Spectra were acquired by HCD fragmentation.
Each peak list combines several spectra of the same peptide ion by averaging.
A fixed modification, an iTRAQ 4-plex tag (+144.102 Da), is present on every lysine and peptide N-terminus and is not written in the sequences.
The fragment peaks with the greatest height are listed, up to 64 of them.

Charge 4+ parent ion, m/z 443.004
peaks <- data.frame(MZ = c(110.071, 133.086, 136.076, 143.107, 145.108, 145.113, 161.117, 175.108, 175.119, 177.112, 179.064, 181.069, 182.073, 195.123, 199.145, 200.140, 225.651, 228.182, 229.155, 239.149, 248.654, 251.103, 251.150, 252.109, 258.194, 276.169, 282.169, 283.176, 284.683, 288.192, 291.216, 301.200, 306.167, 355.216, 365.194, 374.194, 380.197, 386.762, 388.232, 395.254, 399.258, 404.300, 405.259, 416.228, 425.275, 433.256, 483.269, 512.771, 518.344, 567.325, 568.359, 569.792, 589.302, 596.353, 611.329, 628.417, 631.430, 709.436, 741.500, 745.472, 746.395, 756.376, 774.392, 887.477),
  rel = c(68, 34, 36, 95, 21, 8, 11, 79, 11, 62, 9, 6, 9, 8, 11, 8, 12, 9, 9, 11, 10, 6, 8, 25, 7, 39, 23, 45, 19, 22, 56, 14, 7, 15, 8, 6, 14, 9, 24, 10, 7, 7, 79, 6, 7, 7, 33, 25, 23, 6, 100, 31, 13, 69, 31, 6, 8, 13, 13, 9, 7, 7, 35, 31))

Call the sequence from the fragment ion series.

In neutral form, the 4+ precursor at m/z 443.004 has a mass of 1767.987 Da.

We read the y series from the C-terminus, starting from water plus a proton (19.018):
y1 291.216: +272.198 = K(+144.10)
y2 405.259: +114.043 = N
y3 518.344: +113.085 = L/I
y4 631.430: +113.086 = L/I
y5 745.472: +114.042 = N
Going from the last y ion to the whole peptide (MH+): 1023.52 = a gap, left open

Start at 1.007 (a proton) and follow the b series from the N-terminus:
b1 282.169: +281.162 = H with the terminal +144.10
b2 395.254: +113.085 = L/I
b4 611.329: +216.075 = a gap, perhaps C + L/I, or D + T, or E + S
b5 774.392: +163.063 = Y
b6 887.477: +113.085 = L/I

Joining the ladders at b 887.477 and y 745.472: 137.05 = H

Partial sequence: HL{216.075}YLHNLLNK. Each L may be isoleucine.

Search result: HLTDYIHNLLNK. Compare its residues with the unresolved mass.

216.075: TD, 216.075 by calculation
The peptide's calculated mass is 1767.988 Da.

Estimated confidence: 99%
Peak assignments: y_1 (291.216); y_2 (405.259); y_3 (518.344); y_4 (631.430); y_5 (745.472); b_1 (282.169); b_2 (395.254); b_3^2+ (248.654); b_4 (611.329); b_4^2+ (306.167); b_5 (774.392); b_6 (887.477); b_7^2+ (512.771); b_8^2+ (569.792); b_8^3+ (380.197); y_2-NH3 (388.232); y_6-NH3^2+ (433.256); b_5-H2O (756.376); a_5 (746.395); internal-IHN (365.194); imm. H (110.071); imm. Y (136.076); whole tag (145.108)